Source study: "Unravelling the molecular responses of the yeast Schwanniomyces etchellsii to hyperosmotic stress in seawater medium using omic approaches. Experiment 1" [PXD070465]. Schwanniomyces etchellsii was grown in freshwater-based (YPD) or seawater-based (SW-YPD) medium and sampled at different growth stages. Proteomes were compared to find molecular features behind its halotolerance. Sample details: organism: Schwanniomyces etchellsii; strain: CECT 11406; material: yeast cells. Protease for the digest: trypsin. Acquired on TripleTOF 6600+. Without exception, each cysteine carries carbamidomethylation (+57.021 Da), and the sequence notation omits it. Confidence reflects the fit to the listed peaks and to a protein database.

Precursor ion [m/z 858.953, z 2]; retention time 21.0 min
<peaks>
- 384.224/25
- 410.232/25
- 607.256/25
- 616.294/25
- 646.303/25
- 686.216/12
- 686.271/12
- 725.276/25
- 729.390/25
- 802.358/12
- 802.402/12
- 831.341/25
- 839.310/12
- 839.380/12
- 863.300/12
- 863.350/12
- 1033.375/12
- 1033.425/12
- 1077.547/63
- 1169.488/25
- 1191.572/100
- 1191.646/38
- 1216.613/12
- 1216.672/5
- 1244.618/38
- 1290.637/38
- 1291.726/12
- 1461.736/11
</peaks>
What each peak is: 1077.547 -> y9+, 1191.572 -> y10+ +N, 1290.637 -> y11+ +V, 1244.618 -> b11+, 410.232 -> b4-NH3+
ID: AKNLVNFINDDAQVR
Estimated probability: 90%
Next best: none close
Mods: none
Chemical formula: C74H121N23O24
Monoisotopic mass: 1715.8955 Da
Bonds covered: 4 of 14
Order not shown by the fragments: A1-L4, F7-D11, A12-R15